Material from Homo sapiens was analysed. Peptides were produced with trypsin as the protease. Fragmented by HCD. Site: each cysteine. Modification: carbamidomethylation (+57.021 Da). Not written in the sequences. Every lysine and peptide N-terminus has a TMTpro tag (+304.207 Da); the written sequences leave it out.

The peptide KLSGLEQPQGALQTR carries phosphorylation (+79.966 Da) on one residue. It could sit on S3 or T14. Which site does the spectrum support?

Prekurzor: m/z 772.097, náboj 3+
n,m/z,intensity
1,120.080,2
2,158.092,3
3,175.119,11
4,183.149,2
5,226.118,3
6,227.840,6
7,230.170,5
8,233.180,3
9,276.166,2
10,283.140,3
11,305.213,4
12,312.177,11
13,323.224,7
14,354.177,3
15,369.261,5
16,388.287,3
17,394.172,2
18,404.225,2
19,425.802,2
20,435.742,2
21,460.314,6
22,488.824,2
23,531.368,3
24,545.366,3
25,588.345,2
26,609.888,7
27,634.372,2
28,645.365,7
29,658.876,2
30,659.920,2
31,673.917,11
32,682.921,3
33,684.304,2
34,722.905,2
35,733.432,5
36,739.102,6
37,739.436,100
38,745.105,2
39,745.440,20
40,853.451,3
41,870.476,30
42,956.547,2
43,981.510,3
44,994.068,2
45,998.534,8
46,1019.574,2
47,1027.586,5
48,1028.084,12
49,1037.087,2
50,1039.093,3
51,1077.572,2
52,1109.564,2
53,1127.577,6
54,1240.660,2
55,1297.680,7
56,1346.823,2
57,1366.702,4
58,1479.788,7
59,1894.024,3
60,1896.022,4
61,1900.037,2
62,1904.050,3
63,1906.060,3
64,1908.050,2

The peptide is KLS(ph)GLEQPQGALQTR, with the modification on S3. On the basis of y6 at 645.365, y8 at 870.476 and y9 at 998.534, the site that fits is S3, not T14.

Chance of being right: 0.99
Assigned peaks: 158.09 y1-17, 175.12 y1, 226.12 int QP, 276.17 y2, 283.14 int PQG, 305.21 cleaved tag, 354.18 int QPQ, 369.26 b1(2+), 404.23 y3, 425.80 b2(2+), 435.74 y8(2+), 460.31 b3-98(2+), 488.82 b4-98(2+), 545.37 b5-98(2+), 588.35 y5, 609.89 b6-98(2+), 645.37 y6, 658.88 b6(2+), 673.92 b7-98(2+), 722.91 b7(2+), 739.44 prec-98(3+), 853.45 y8-17, 870.48 y8, 981.51 y9-17, 998.53 y9, 1109.56 y10-18, 1127.58 y10, 1240.66 y11, 1297.68 y12, 1346.82 b7-98, 1366.70 y13-98, 1479.79 y14-98, 1894.02 b12-17